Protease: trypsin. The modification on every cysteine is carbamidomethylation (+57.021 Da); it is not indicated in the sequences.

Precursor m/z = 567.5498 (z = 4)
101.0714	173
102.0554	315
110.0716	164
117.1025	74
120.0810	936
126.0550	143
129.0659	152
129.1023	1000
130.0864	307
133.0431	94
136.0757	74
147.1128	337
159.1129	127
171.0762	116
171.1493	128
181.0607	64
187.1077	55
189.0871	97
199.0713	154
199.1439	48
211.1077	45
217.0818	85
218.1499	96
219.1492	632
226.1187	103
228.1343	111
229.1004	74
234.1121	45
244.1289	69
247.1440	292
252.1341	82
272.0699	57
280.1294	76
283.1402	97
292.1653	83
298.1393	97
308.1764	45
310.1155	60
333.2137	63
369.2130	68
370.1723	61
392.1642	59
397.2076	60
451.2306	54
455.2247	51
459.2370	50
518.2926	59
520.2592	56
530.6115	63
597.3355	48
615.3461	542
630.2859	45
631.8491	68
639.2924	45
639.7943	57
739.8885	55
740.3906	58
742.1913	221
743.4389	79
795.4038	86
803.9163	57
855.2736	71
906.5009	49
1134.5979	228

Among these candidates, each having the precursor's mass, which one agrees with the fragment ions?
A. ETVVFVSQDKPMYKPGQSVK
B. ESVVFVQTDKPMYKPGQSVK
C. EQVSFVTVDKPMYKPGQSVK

B fits best. Totals of matched b and y ions: 9 for A, 12 for B and 9 for C.

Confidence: very strong, 99%
Fragment assignments: [(147.11, "y1"), (333.21, "y3"), (518.29, "y5"), (615.35, "y6"), (308.18, "y6^2"), (743.44, "y7"), (906.50, "y8"), (1134.60, "y10"), (631.85, "y11^2"), (739.89, "y13^2"), (803.92, "y14^2"), (217.08, "b2"), (129.10, "y1-H2O"), (130.09, "y1-NH3"), (597.34, "y6-H2O"), (795.40, "y14-NH3^2"), (199.07, "b2-H2O"), (298.14, "b3-H2O"), (397.21, "b4-H2O"), (102.06, "a1"), (189.09, "a2"), (159.11, "internal SV-CO"), (171.15, "internal VV-CO"), (187.11, "internal SV"), (199.14, "internal VV"), (219.15, "internal VF-CO"), (228.13, "internal VQ"), (229.10, "internal PM"), (244.13, "internal DK"), (247.14, "internal VF"), (283.14, "internal PGQ"), (292.17, "internal YK"), (370.17, "internal PGQS"), (392.16, "internal PMY"), (520.26, "internal KPMY"), (101.07, "Q immonium"), (120.08, "F immonium"), (136.08, "Y immonium"), (740.39, "y13^2 13C")]